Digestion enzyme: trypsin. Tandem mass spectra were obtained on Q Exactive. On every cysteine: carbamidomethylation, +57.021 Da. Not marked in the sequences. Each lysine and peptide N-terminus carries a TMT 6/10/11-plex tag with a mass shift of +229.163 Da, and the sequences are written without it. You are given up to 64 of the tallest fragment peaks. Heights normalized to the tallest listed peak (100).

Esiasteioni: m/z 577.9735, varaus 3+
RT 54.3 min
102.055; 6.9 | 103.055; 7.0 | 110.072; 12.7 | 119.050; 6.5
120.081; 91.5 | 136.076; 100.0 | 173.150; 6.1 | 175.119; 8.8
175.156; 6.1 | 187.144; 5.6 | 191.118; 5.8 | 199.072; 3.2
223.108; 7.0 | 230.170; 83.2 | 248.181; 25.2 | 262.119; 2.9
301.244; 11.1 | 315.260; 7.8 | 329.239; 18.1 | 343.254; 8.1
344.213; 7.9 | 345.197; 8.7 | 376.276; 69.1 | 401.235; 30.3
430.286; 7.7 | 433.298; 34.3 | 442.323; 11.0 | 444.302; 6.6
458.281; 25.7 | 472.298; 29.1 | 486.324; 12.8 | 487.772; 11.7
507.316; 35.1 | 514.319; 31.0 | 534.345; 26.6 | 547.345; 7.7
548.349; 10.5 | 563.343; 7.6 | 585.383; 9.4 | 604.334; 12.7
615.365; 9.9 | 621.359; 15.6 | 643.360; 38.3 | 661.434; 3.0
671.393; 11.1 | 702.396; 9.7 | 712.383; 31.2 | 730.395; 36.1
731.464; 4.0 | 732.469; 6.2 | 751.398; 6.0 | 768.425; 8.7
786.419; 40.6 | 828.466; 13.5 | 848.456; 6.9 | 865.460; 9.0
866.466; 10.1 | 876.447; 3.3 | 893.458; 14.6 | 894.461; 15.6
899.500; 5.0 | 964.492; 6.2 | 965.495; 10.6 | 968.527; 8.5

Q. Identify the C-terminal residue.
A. Lysine, written K.

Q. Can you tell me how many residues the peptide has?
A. 11 residues long.

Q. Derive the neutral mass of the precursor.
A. Using (m/z − 1.00728) × 3, the mass is 1730.899 Da.

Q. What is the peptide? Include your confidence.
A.
1. NGLESYAFNMK, almost certain

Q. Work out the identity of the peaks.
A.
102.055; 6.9 immonium E | 103.055; 7.0 unassigned | 110.072; 12.7 unassigned | 119.050; 6.5 unassigned
120.081; 91.5 immonium F | 136.076; 100.0 immonium Y | 173.150; 6.1 unassigned | 175.119; 8.8 unassigned
175.156; 6.1 unassigned | 187.144; 5.6 unassigned | 191.118; 5.8 unassigned | 199.072; 3.2 unassigned
223.108; 7.0 unassigned | 230.170; 83.2 intact tag | 248.181; 25.2 unassigned | 262.119; 2.9 int(FN)
301.244; 11.1 unassigned | 315.260; 7.8 unassigned | 329.239; 18.1 unassigned | 343.254; 8.1 unassigned
344.213; 7.9 b1 | 345.197; 8.7 unassigned | 376.276; 69.1 y1 | 401.235; 30.3 b2
430.286; 7.7 unassigned | 433.298; 34.3 unassigned | 442.323; 11.0 unassigned | 444.302; 6.6 unassigned
458.281; 25.7 unassigned | 472.298; 29.1 unassigned | 486.324; 12.8 a3 | 487.772; 11.7 unassigned
507.316; 35.1 y2 | 514.319; 31.0 b3 | 534.345; 26.6 unassigned | 547.345; 7.7 unassigned
548.349; 10.5 unassigned | 563.343; 7.6 unassigned | 585.383; 9.4 unassigned | 604.334; 12.7 y3-NH3
615.365; 9.9 a4 | 621.359; 15.6 y3 | 643.360; 38.3 b4 | 661.434; 3.0 unassigned
671.393; 11.1 unassigned | 702.396; 9.7 a5 | 712.383; 31.2 b5-H2O | 730.395; 36.1 b5
731.464; 4.0 unassigned | 732.469; 6.2 unassigned | 751.398; 6.0 y4-NH3 | 768.425; 8.7 y4
786.419; 40.6 unassigned | 828.466; 13.5 unassigned | 848.456; 6.9 unassigned | 865.460; 9.0 a6
866.466; 10.1 p²⁺ | 876.447; 3.3 unassigned | 893.458; 14.6 b6 | 894.461; 15.6 b6 iso1
899.500; 5.0 unassigned | 964.492; 6.2 b7 | 965.495; 10.6 unassigned | 968.527; 8.5 unassigned

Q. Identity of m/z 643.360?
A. The ion b4 gives the peak at m/z 643.360; it corresponds to the first 4 residues (NGLE), charge 1+.

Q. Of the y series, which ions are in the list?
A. y1, y2, y3 and y4.

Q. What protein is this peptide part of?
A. Heat shock cognate 71 kDa protein (hspa8, Q90473), residues 540 to 550.